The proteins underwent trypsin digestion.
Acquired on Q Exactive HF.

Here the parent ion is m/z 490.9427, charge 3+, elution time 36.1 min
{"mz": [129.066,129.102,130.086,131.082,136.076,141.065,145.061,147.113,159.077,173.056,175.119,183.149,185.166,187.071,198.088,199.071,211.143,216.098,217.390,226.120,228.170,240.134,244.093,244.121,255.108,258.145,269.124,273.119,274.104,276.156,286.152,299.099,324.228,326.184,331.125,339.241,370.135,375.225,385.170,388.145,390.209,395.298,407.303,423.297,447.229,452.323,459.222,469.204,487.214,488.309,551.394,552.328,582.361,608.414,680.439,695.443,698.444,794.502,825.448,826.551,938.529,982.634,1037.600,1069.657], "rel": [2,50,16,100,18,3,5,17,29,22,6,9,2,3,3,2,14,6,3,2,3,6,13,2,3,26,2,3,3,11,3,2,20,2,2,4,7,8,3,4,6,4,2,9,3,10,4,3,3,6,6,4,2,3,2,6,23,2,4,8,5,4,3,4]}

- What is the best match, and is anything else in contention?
  1. SADGASGVKPLLVEK | almost certain

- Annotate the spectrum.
  131.082: a2, 129.102: y1-H2O, 159.077: b2, 258.145: y2-H2O, 698.444: y6, 173.056: DG internal, 324.228: PLL internal, 147.113: y1, 130.086: y1-NH3, 211.143: PL internal, 244.093: ADG internal, 276.156: y2, 452.323: KPLL internal, 183.149: PL-CO internal, 423.297: PLLV internal, 375.225: y3, 216.098: GAS internal, 488.309: y4, 145.061: SG internal, 1069.657: y10, 339.241: KPL internal, 982.634: y9, 198.088: GAS-H2O internal, 273.119: GASG internal, 274.104: b3, 228.170: VK internal, 187.071: AD internal, 141.065: b2-H2O, 331.125: b4, 680.439: y6-H2O, 129.066: GA internal